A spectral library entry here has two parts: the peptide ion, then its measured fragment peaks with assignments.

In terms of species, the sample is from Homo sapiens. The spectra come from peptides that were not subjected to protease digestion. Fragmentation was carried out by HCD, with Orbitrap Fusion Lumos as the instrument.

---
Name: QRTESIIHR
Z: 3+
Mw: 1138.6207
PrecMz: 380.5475
productMz: [110.071, 120.081, 129.102, 130.086, 132.102, 136.076, 147.113, 156.077, 156.593, 157.108, 166.086, 173.129, 175.119, 197.619, 211.616, 213.135, 225.098, 227.113, 244.141, 251.150, 268.141, 268.177, 275.207, 285.167, 295.152, 303.177, 310.484, 312.178, 337.197, 343.516, 358.550, 358.881, 374.240, 374.569, 376.221, 391.209, 393.188, 417.263, 418.765, 422.226, 425.261, 439.773, 441.276, 441.769, 463.250, 476.297, 477.249, 493.263, 496.809, 498.233, 499.298, 505.816, 515.258, 538.348, 567.253, 574.295, 584.280, 585.263, 602.289, 625.380, 687.377, 715.374, 757.376, 785.368]
h: [720, 220, 999, 173, 81, 158, 180, 190, 109, 71, 68, 104, 406, 174, 101, 101, 71, 75, 84, 93, 83, 69, 69, 134, 87, 79, 77, 559, 93, 254, 72, 89, 70, 99, 70, 108, 72, 72, 166, 128, 769, 75, 132, 113, 169, 109, 261, 77, 241, 93, 109, 142, 247, 106, 78, 136, 200, 133, 508, 88, 197, 163, 77, 143]
ann: ["H immonium", null, null, null, null, null, null, null, "y2++", "y1-H2O", null, null, "y1", null, null, "y3++", null, null, null, "int IH", "b2-NH3", null, null, "b2", "y2-NH3", null, null, "y2", null, null, null, null, null, null, null, null, null, null, null, null, "y3", null, null, null, null, null, null, null, null, "b4-NH3", null, null, "b4", "y4", null, "a5", "b5-H2O", "b5-NH3", "b5", "y5", "a6", "b6", null, null]
Certainty: 99%

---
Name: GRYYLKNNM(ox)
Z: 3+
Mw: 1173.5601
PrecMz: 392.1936
productMz: [110.071, 120.081, 129.102, 136.076, 147.113, 149.023, 157.097, 157.108, 166.053, 171.077, 175.119, 182.045, 185.165, 197.103, 208.108, 214.130, 226.119, 256.634, 276.167, 290.665, 295.140, 313.176, 349.198, 359.510, 365.185, 375.235, 377.193, 377.729, 377.756, 386.557, 386.733, 386.888, 424.181, 437.247, 439.237, 441.209, 448.243, 450.267, 458.236, 459.245, 462.303, 474.304, 480.762, 494.273, 496.751, 497.243, 505.208, 505.756, 509.795, 512.261, 522.234, 540.257, 554.292, 558.821, 585.336, 625.348, 653.341, 670.367, 684.358, 699.417, 705.397, 776.435, 781.435, 873.485]
h: [181, 107, 671, 999, 76, 244, 87, 106, 194, 82, 131, 164, 127, 249, 79, 358, 88, 432, 76, 95, 92, 104, 237, 173, 476, 191, 559, 78, 102, 107, 78, 110, 101, 326, 183, 271, 285, 72, 113, 274, 72, 179, 95, 98, 74, 183, 83, 491, 71, 423, 216, 876, 103, 71, 94, 334, 659, 284, 71, 81, 73, 143, 271, 73]
ann: [null, null, null, "Y immonium", null, null, null, null, "y1", null, null, null, null, "b2-NH3", null, "b2", null, null, null, null, null, null, "a3", null, null, null, "b3", null, null, null, null, null, null, null, "b7-H2O++", null, "b7++", null, "y4-CH4SO", null, null, null, null, null, "b8-NH3++", null, "y4-NH3", null, null, "a4", "y4", "b4", null, null, null, "a5", "b5", null, null, null, null, null, "b6", null]
Certainty: 99%

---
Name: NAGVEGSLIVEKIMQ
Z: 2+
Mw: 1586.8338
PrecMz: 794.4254
productMz: [110.071, 112.050, 120.081, 126.743, 129.102, 132.102, 134.248, 136.061, 136.076, 141.340, 147.076, 152.057, 157.097, 158.092, 169.061, 169.097, 171.077, 178.218, 186.087, 202.256, 210.124, 211.144, 223.199, 224.813, 225.100, 240.134, 243.108, 258.145, 278.117, 297.156, 302.117, 314.182, 342.177, 345.614, 369.177, 371.228, 408.188, 430.626, 430.920, 470.297, 519.296, 583.379, 620.318, 642.589, 648.340, 693.334, 710.353, 740.815, 747.409, 776.352, 798.714, 824.420, 840.521, 860.494, 920.352, 920.456, 955.467, 969.561, 971.555, 973.576, 1117.626, 1246.678, 1247.678, 1254.369]
h: [96, 104, 441, 90, 431, 110, 89, 96, 288, 100, 399, 117, 123, 293, 151, 98, 127, 549, 999, 121, 101, 145, 127, 107, 105, 209, 780, 168, 440, 156, 180, 168, 333, 112, 131, 210, 139, 143, 122, 307, 288, 149, 132, 124, 395, 125, 112, 234, 528, 175, 163, 158, 278, 249, 173, 163, 156, 188, 165, 224, 280, 138, 205, 149]
ann: [null, null, null, null, "int GV-CO", null, null, null, null, null, "y1", null, "int GV", "a2", "b2-NH3", null, null, null, "b2", null, null, null, null, null, "b3-H2O", "int EK-H2O", "b3", "int EK", "y2", null, null, "a4", "b4", null, null, "int EKI", null, null, null, "int IVEK", "y4", null, null, null, "y5", null, "b8-H2O", null, "y6", null, null, "b9-NH3", null, "y7", null, null, null, null, null, "y8", "y10", "y11", "y11 13C", null]
Certainty: 99%

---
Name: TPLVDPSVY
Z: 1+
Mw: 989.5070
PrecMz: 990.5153
productMz: [129.102, 155.081, 159.112, 167.081, 171.076, 171.113, 181.097, 182.081, 183.149, 185.092, 185.165, 187.108, 195.076, 199.108, 211.144, 213.086, 213.159, 226.118, 266.150, 281.149, 282.108, 284.160, 294.181, 300.118, 310.212, 312.191, 328.187, 353.182, 363.166, 367.197, 368.181, 371.192, 373.171, 381.176, 383.265, 385.208, 393.250, 399.187, 411.259, 425.239, 427.218, 431.158, 447.224, 465.234, 480.244, 498.254, 500.233, 502.232, 508.276, 512.271, 526.287, 530.227, 580.262, 580.332, 609.324, 641.313, 643.311, 692.362, 710.369, 772.355, 781.447, 791.428, 809.441, 889.467]
h: [43, 43, 38, 109, 37, 205, 34, 60, 128, 203, 53, 97, 32, 316, 211, 42, 57, 52, 295, 167, 265, 258, 178, 277, 175, 879, 114, 32, 49, 42, 40, 101, 46, 342, 218, 42, 82, 206, 420, 698, 46, 78, 46, 580, 56, 46, 34, 75, 181, 94, 999, 50, 107, 34, 34, 82, 43, 99, 82, 53, 47, 110, 80, 46]
ann: [null, null, "int SV-CO", "int PS-H2O", null, "a2", null, "y1", "int PL-CO", "int PS", "int LV-CO", "int SV", null, "b2", "int PL", "int DP", "int LV", null, "int PSV-H2O", "y2", "int DPS-H2O", "int PSV", null, "int DPS", "int PLV", "b3", "int LVD", null, null, null, "y3", null, null, null, "a4", null, "b4-H2O", "int VDPS", "b4", "int PLVD", null, null, "y4-H2O", "y4", null, null, null, null, "b5-H2O", null, "b5", null, "y5", null, "int PLVDPS", null, null, "b7-H2O", "b7", null, "a8", "b8-H2O", "b8", "y8"]
Certainty: 99%